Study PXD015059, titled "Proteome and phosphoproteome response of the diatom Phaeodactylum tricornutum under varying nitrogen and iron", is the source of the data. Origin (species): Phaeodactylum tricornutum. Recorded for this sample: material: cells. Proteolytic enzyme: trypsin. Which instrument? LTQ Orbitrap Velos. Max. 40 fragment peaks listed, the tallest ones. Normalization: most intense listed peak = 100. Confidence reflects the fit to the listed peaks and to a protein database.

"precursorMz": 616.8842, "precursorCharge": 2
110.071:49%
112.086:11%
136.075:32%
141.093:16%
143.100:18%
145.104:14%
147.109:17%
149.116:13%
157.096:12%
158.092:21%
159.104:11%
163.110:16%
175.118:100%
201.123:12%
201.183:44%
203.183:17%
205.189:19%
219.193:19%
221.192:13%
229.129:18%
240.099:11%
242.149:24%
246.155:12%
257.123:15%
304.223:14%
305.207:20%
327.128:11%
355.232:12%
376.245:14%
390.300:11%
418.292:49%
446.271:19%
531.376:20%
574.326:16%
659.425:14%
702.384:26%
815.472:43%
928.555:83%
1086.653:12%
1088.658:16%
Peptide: [iTRAQ8plex]-LLQQSLAR, probability 0.99
Formula: C47[13C]7H97N16[15N]O15
Monoisotopic mass: 1231.7555 Da
Mass error: -1.4 ppm
Share of listed intensity explained: 39%
Bond coverage: 6 of 7
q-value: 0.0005
From protein: Uncharacterized protein (PHATRDRAFT_49301, B7GA54)
Position in protein: 8-15
Species: Phaeodactylum tricornutum
Fragment assignments: imm(R-NH3) (112.086), y1-NH3 (158.092), y1 (175.118), y2-NH3 (229.129), y2 (246.155), a1 (390.300), b1 (418.292), y4 (446.271), b2 (531.376), y5 (574.326), b3 (659.425), y6 (702.384), y7 (815.472)